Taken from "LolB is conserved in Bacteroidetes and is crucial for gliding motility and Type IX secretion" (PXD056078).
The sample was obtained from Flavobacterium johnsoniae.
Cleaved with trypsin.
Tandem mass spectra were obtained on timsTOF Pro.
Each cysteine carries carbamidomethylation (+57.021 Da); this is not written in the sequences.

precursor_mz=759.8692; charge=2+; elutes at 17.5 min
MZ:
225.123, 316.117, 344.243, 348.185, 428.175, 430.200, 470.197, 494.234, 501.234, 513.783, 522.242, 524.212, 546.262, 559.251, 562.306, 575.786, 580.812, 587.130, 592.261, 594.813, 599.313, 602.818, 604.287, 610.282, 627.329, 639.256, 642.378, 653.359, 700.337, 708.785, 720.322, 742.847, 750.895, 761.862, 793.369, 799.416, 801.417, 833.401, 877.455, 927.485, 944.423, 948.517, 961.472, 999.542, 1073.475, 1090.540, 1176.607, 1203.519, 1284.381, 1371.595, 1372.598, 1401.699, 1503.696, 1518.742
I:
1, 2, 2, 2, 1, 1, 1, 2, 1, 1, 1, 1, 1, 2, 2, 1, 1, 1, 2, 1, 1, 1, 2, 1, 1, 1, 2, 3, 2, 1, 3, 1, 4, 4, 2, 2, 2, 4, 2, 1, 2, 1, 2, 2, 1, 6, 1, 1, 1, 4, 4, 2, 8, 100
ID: DAEIEKIQEDNSK
Assignment confidence: high
PTMs: none
Monoisotopic mass: 1517.7209 Da
Precursor error: +1.9 ppm
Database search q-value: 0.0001
Neutral mass: 1517.724 Da
Stretches of unproven order: D1-E3, E5-K6, E9-D10, N11-S12
Fragment assignments: 316.12 b3, 348.19 y3, 592.26 y5, 720.32 y6, 799.42 b7, 833.40 y7, 927.49 b8, 1090.54 y9, 1372.60 b12